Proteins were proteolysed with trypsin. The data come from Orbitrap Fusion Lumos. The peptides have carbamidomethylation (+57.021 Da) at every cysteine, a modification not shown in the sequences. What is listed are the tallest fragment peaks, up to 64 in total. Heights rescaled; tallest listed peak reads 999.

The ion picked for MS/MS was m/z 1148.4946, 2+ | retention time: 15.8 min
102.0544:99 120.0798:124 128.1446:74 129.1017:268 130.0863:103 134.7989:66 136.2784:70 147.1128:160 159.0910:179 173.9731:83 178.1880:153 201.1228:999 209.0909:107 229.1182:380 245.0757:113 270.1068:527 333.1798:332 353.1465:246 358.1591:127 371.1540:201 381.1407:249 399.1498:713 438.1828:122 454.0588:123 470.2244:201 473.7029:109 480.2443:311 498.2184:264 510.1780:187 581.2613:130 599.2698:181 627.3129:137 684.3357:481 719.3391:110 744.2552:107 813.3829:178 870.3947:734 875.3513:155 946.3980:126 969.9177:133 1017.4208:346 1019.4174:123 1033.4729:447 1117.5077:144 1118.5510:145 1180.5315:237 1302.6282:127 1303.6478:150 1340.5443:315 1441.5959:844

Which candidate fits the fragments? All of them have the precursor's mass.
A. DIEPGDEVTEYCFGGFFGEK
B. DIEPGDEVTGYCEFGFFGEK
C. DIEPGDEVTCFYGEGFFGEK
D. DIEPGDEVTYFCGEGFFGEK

C, namely DIEPGDEVTCFYGEGFFGEK. Number of matched b and y ions: 10 for A, 10 for B, 14 for C and 12 for D.

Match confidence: confident
Peaks accounted for: y1 = 147.1128, y3 = 333.1798, y4 = 480.2443, y5 = 627.3129, y6 = 684.3357, y7 = 813.3829, y8 = 870.3947, y9 = 1033.4729, y10 = 1180.5315, y11 = 1340.5443, y12 = 1441.5959, y17 2+ = 969.9177, b2 = 229.1182, b3 = 358.1591, y1-H2O = 129.1017, y1-NH3 = 130.0863, a2 = 201.1228, int DE = 245.0757, int PGD = 270.1068, int EPGD = 399.1498, int PGDEV = 498.2184, int PGDEVT = 599.2698, E immonium = 102.0544, F immonium = 120.0798